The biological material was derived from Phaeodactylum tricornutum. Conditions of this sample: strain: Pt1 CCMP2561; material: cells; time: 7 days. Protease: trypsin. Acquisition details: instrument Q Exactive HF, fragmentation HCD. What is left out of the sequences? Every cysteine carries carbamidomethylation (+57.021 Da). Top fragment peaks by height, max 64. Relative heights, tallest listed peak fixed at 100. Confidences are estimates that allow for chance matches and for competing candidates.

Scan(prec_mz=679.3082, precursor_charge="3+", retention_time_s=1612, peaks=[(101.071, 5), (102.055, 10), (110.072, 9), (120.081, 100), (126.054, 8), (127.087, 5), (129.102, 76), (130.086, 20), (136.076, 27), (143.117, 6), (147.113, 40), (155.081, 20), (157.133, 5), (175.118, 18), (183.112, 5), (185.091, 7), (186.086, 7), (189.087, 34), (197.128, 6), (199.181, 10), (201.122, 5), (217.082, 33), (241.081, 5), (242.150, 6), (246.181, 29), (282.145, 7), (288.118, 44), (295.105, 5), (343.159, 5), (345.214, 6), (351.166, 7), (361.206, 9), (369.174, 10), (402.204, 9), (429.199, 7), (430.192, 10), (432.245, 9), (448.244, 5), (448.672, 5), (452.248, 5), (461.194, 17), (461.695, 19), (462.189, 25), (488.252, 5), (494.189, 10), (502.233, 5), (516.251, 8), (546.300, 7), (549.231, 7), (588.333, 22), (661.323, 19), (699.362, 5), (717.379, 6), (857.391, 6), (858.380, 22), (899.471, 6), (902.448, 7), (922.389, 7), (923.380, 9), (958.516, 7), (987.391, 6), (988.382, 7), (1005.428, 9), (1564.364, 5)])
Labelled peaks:
147.113: y1 +K
246.181: y2 +V
361.206: y3 +D
432.245: y4 +A
588.333: y6 +GV
717.379: y7 +E
902.448: y9 +GQ
516.251: y10^2 +E
546.300: b6
661.323: b7 +D
1005.428: b10 +NDD
129.102: y1-18
130.086: y1-17
699.362: y7-18
988.382: b10-17
343.159: int(GVAD)
101.071: imm(Q)
102.055: imm(E)
120.081: imm(F)
Matches:
- KGFGGVDNDDEGQEGVADVK	confident
Mods: none
Monoisotopic mass: 2034.9130 Da
Error: -5.0 ppm
Explained intensity: 44%
Bond coverage: 10 of 19
Taxon: Phaeodactylum tricornutum
Neutral mass: 2034.903 Da
Stretches of unproven order: K1-V6, N8-D10, G12-Q13, G15-V16